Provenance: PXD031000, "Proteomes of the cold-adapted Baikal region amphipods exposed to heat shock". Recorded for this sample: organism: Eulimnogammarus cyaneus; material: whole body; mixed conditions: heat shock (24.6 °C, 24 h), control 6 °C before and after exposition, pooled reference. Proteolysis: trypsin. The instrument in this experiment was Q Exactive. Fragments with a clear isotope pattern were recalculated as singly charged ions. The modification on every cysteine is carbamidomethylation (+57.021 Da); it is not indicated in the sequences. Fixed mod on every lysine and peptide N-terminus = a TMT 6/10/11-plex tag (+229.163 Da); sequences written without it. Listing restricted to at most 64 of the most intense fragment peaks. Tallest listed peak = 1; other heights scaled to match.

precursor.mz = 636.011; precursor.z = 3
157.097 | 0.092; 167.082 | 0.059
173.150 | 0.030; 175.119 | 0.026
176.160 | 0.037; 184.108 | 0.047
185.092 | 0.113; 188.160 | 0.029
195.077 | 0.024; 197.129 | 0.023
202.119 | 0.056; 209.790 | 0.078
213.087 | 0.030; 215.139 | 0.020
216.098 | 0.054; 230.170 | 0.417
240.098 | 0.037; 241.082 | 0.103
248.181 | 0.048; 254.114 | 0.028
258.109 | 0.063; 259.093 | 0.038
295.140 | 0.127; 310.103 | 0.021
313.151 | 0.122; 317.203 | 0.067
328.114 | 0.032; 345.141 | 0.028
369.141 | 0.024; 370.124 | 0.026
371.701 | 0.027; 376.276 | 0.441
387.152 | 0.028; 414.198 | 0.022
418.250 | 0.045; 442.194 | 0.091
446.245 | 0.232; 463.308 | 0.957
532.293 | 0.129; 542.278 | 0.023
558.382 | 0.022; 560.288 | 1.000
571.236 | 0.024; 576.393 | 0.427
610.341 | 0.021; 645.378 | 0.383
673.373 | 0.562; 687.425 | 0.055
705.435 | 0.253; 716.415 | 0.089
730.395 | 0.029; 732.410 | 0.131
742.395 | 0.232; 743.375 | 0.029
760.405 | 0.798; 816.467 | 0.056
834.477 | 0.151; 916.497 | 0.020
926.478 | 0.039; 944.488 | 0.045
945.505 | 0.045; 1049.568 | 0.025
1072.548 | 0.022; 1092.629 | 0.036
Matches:
1. SENISPSQEELSK	0.99
Chemical formula: C75[13C]8H138N18[15N]2O30
Monoisotopic mass: 1905.0097 Da
Neutral mass: 1905.011 Da
Interpreted peaks: 560.288 (b(3)) | 463.308 (y(2)) | 760.405 (b(5)) | 673.373 (b(4)) | 376.276 (y(1)) | 576.393 (y(3)) | 230.170 (whole tag) | 645.378 (a(4)) | 705.435 (y(4)) | 446.245 (b(2)) | 742.395 (b(5)-18) | 834.477 (y(5)) | 732.410 (a(5)) | 532.293 (a(3)) | 295.140 (int PSQ-18) | 313.151 (int PSQ) | 185.092 (int SP) | 241.082 (int EE-18) | 157.097 (int SP-28) | 442.194 (int PSQE) | 317.203 (b(1)) | 258.109 (int QE) | 167.082 (int SP-18) | 816.467 (y(5)-18) | 687.425 (y(4)-18) | 216.098 (int SQ) | 945.505 (y(6)-17) | 418.250 (a(2)) | 944.488 (b(7)) | 926.478 (b(7)-18) | 259.093 (int EE) | 240.098 (int QE-18) | 743.375 (b(5)-17) | 387.152 (int QEE) | 345.141 (int SQE) | 1049.568 (y(7)) | 369.141 (int QEE-18) | 571.236 (int PSQEE) | 542.278 (b(3)-18) | 1072.548 (b(8)) | 558.382 (y(3)-18) | 916.497 (a(7))